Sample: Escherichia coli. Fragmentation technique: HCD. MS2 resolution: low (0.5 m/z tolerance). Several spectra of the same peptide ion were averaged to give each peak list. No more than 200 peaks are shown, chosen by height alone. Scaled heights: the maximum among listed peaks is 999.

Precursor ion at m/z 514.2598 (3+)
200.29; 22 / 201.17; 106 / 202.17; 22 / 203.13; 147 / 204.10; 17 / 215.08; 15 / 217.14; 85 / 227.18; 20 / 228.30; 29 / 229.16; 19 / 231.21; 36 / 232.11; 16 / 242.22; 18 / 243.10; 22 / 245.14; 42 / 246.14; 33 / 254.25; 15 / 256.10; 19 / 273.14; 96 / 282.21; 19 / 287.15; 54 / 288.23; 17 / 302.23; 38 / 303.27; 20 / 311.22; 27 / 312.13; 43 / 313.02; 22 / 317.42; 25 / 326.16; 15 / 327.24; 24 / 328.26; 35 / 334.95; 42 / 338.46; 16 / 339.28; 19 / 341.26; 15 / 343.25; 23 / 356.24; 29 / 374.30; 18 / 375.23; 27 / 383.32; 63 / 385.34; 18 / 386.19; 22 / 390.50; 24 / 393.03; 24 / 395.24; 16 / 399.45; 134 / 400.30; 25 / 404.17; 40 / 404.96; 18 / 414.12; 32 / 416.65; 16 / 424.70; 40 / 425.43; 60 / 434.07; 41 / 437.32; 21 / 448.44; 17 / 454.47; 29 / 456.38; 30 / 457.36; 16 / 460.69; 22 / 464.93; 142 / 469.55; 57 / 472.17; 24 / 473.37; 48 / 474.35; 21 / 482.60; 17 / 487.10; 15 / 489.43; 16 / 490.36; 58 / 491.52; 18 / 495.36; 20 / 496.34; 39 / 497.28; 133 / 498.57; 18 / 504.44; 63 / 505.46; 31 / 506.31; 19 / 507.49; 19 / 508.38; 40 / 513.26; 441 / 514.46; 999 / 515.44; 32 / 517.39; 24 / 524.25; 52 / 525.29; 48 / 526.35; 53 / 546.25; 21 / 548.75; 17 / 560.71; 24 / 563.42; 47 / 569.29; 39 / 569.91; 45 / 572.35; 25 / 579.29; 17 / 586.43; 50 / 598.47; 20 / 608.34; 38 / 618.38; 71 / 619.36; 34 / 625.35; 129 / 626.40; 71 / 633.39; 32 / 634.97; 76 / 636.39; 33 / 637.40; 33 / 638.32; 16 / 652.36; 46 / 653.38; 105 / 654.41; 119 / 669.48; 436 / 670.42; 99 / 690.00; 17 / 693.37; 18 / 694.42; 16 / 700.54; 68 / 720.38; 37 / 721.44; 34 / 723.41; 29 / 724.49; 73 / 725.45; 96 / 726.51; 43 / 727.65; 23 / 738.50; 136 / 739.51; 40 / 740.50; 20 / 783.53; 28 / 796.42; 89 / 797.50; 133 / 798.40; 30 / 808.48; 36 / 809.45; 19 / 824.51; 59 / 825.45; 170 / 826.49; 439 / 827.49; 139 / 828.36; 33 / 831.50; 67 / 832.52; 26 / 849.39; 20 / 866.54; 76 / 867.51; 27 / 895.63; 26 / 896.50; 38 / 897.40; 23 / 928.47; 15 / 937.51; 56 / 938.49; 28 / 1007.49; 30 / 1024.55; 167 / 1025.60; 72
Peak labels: 312.13 y2 | 383.32 y3 | 497.28 y4 | 625.35 y5 | 738.50 y6 | 866.54 y7 | 434.07 y7++ | 937.51 y8 | 469.55 y8++ | 1024.55 y9 | 569.29 y10++ | 634.97 y11++ | 273.14 b3 | 404.17 b4 | 608.34 y5-NH3 | 720.38 y6-H2O | 386.19 b4-H2O | 245.14 a3 | 508.38 precursor-H2O+++ | 739.51 y6 iso1 | 867.51 y7 iso1 | 938.49 y8 iso1 | 1025.60 y9 iso1
Leading candidate: SGQMISAQLQNAHR
Reliability: almost certain
Other possibilities: -
Chemical formula: C62H105N23O21S
Monoisotopic mass: 1539.7576 Da
Explained intensity: 17%
Bonds covered: 10 of 13